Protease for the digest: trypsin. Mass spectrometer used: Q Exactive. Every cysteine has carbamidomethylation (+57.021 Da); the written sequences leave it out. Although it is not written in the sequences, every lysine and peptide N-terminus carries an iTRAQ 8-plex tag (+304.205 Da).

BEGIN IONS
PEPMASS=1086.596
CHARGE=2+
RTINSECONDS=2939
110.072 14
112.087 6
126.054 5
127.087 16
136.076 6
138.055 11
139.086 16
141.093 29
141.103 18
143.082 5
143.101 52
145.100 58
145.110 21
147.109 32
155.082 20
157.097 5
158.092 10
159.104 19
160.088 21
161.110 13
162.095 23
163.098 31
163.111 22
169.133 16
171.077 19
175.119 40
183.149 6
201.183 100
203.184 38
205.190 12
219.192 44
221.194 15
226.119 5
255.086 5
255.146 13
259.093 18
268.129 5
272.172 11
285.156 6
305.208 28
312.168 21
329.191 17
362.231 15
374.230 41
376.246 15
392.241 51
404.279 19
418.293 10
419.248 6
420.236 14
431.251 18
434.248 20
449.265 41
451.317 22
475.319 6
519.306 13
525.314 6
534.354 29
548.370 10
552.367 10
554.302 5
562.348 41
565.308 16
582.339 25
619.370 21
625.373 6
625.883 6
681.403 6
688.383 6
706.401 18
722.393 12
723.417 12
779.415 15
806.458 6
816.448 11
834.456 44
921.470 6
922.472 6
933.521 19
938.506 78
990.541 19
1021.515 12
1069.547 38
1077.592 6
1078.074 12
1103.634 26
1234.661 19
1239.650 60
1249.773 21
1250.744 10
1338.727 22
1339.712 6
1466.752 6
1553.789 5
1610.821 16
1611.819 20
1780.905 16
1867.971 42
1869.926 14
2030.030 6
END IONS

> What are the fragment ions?
  175.119 y1 +R
  272.172 y2 +P
  329.191 y3 +G
  525.314 y5 +PV
  582.339 y6 +G
  681.403 y7 +V
  938.506 y10 +P[Oxidation]GS
  1069.547 y11 +M
  1239.650 y13 +GL
  1338.727 y14 +V
  1466.752 y15 +Q
  1553.789 y16 +S
  1610.821 y17 +G
  1780.905 y19 +GL
  392.241 b1 +S
  449.265 b2 +G
  562.348 b3 +L
  619.370 b4 +G
  706.401 b5 +S
  834.456 b6 +Q
  933.521 b7 +V
  990.541 b8 +G
  1103.634 b9 +L
  1234.661 b10 +M
  158.092 y1-NH3
  255.146 y2-NH3
  312.168 y3-NH3
  565.308 y6-NH3
  921.470 y10-NH3
  431.251 b2-H2O
  688.383 b5-H2O
  816.448 b6-H2O
  534.354 a3
  1077.592 parent-H2O²⁺
  1078.074 parent-NH3²⁺
  127.087 int. GP-CO
  143.082 int. P[Oxidation]G-CO
  155.082 int. GP
  157.097 int. VG
  171.077 int. P[Oxidation]G
  285.156 int. QVG
  112.087 imm R-NH3
  922.472 y10-NH3+i
  1611.819 y17+i

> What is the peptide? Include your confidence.
SGLGSQVGLMP[Oxidation]GSVGPVGPR
Certainty: fairly high